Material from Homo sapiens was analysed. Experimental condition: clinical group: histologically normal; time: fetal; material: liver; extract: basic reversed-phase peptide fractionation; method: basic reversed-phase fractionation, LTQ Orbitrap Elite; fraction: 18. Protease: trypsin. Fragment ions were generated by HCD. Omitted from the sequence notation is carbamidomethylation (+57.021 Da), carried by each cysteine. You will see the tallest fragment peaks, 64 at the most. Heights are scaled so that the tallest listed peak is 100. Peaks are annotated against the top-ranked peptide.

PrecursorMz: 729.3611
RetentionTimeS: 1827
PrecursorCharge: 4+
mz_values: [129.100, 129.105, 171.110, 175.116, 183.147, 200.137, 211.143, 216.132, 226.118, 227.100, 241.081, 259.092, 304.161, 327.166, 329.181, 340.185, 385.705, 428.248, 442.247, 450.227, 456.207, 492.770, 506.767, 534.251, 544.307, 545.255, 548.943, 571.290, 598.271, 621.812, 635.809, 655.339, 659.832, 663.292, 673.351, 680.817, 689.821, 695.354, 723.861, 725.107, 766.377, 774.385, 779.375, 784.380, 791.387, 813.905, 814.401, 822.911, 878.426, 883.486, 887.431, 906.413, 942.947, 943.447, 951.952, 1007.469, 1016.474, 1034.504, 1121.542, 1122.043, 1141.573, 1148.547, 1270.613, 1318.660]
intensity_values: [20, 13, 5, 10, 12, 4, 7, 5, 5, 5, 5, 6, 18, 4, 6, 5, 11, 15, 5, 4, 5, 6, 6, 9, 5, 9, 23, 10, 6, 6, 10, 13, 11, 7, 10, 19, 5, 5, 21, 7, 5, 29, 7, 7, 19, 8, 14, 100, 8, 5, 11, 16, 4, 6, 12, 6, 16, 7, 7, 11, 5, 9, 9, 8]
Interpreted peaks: y1 +R at 175.116; y2 +E at 304.161; y4 +TE at 534.251; y5 +E at 663.292; y6 +K at 791.387; y7 +D at 906.413; y8 +K at 1034.504; y9 +N at 1148.547; y11 +GL at 1318.660; y11^2 at 659.832; y12^2 +A at 695.354; y13^2 +G at 723.861; y14^2 +T at 774.385; y15^2 +P at 822.911; y15^3 at 548.943; y16^2 +E at 887.431; y17^2 +E at 951.952; y18^2 +E at 1016.474; y20^2 +PI at 1121.542; b2 +KA at 200.137; b3 +E at 329.181; b5 +SK at 544.307; b6 +E at 673.351; b7^2 +P at 385.705; b8 +I at 883.486; b8^2 at 442.247; b9^2 +E at 506.767; b10 +E at 1141.573; b10^2 at 571.290; b11 +E at 1270.613; b11^2 at 635.809; y15-H2O^2 at 813.905; y15-NH3^2 at 814.401; y16-H2O^2 at 878.426; y17-H2O^2 at 942.947; y17-NH3^2 at 943.447; y18-H2O^2 at 1007.469; b6-H2O at 655.339; precursor-NH3^4 at 725.107; int GL at 171.110; int PI-CO at 183.147; int PI at 211.143; int SK at 216.132; int EP at 227.100; int EE-H2O at 241.081; int EE at 259.092; int PTGA at 327.166; int EPI at 340.185; int PIEEE at 598.271; y20^2 isotope at 1122.043
Proposed sequence: KAESKEPIEEEPTGAGLNKDKETEER [99%]
Chemical formula: C121H200N34O49; Precursor error: -1.7 ppm; Intensity explained: 82%; Measured neutral mass: 2913.415 Da; Residues the ladder does not order: K1-A2, S4-K5, G16-L17, T23-E24